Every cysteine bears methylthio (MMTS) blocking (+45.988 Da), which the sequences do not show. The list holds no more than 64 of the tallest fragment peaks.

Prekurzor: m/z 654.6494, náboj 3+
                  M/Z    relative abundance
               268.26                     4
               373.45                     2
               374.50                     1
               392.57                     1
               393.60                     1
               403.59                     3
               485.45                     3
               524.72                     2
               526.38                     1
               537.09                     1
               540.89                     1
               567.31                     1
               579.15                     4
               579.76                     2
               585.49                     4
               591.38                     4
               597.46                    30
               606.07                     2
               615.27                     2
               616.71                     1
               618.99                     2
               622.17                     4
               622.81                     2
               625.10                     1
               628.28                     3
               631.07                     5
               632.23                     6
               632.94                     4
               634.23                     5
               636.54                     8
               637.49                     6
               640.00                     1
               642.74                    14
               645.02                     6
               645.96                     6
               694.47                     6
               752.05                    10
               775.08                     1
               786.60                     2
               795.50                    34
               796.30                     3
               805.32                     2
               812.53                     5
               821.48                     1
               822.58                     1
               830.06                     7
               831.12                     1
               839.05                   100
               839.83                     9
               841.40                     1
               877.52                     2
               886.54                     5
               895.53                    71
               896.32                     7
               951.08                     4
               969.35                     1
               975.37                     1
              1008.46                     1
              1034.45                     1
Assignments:
- 485.45: y8(2+)
- 636.54: y11(2+) +DST
- 694.47: y12(2+) +D
- 752.05: y13(2+) +D
- 795.50: y14(2+) +S
- 839.05: y15(2+) +S
- 895.53: y16(2+) +I
- 268.26: b3-H2O
- 597.46: y5-H2O or y16(3+)
Putative IDs: {"ATISSDDDSTPEQPDKKK": "99%"}
Formula: C80H132N22O35
Calculated monoisotopic mass: 1960.9225 Da
Precursor error: +1.9 ppm
Cleavages seen: 7 of 17
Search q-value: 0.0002
Source protein: Proteasomal ubiquitin receptor ADRM1 homolog (BEMITA_LOCUS9593, A0A9P0AFZ9)
Protein positions: 370-387
Neutral mass: 1960.926 Da
Residues the ladder does not order: A1-T2, D8-T10, P11-K18

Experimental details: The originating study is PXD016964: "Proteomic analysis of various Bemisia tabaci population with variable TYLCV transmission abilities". The biological source of the sample is Bemisia tabaci. Experimental condition: material: whole adult insects; medium: cotton seedlings. Protein digestion was performed with trypsin. Instrument = LTQ Orbitrap Velos. Fragments were measured at unit resolution, so match them within 0.5 m/z.